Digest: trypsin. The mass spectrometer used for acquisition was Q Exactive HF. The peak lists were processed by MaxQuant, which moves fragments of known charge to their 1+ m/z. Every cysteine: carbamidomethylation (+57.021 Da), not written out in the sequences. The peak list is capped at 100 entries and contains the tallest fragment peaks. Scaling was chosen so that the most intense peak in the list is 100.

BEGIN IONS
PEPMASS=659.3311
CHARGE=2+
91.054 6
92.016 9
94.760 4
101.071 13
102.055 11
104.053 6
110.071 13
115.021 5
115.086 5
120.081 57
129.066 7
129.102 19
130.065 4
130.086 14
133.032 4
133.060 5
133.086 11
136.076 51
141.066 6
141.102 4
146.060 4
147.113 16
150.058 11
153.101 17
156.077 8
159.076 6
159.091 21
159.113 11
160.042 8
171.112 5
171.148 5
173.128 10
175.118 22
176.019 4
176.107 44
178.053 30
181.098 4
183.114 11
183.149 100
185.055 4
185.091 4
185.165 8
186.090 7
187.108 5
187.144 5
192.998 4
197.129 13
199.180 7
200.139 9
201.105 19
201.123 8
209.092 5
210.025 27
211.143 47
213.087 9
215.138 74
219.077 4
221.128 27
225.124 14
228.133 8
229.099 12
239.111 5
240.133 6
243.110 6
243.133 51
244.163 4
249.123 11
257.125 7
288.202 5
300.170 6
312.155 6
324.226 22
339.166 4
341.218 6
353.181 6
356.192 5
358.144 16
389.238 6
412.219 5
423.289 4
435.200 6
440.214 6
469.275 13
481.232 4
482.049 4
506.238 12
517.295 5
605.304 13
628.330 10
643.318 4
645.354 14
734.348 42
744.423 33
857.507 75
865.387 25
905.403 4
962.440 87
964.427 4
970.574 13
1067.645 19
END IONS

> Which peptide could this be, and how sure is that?
ELLPMEVAMER, near certain

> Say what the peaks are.
y1 +R = 175.12, y3 +ME = 435.20, y4 +A = 506.24, y5 +V = 605.30, y6 +E = 734.35, y7 +M = 865.39, y8 +P = 962.44, b2 +EL = 243.13, b2-H2O = 225.12, a1 = 102.06, a2 = 215.14, internal LLP = 324.23, internal PME = 358.14, immonium M = 104.05

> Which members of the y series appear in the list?
y1, y3, y4, y5, y6, y7 and y8.

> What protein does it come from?
Beta-gamma crystallin domain containing 3 (Crybg3, A0A338P6N4), residues 1843 to 1853.